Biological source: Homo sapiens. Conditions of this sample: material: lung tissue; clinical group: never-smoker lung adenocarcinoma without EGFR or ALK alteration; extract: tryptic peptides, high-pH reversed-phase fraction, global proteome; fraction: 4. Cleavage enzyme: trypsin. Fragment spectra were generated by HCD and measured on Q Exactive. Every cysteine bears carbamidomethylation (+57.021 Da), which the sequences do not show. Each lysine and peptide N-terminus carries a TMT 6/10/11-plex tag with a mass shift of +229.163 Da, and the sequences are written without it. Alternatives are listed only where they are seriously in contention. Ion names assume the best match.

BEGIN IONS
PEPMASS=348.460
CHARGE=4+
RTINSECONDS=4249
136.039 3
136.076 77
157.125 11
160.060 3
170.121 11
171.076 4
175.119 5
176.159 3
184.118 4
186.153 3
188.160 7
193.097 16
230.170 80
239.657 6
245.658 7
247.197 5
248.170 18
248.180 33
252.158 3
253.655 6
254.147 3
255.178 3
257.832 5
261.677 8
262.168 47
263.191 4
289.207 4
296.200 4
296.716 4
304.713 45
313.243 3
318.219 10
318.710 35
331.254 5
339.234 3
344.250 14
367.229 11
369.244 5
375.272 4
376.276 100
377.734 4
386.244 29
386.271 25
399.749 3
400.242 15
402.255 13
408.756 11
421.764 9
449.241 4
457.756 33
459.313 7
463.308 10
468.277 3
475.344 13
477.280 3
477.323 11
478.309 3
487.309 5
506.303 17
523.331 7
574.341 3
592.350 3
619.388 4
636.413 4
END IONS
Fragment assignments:
  376.276 y1 +K
  477.323 y2 +T
  592.350 y3 +D
  386.271 b1 +R
  523.331 b2 +H
  262.168 b2++
  636.413 b3 +I
  318.710 b3++
  400.242 b4++ +Y
  457.756 b5++ +D
  459.313 y2-H2O
  574.341 y3-H2O
  506.303 b2-NH3
  253.655 b2-NH3++
  619.388 b3-NH3
  449.241 b5-NH3++
  136.076 imm Y
  230.170 whole tag
Possible identities:
- RHIYDTK | high
Monoisotopic mass: 1389.8134 Da
Explained intensity: 56%
Cleavages seen: 6 of 6
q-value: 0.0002
Protein match: Calponin-2 (CNN2, Q99439)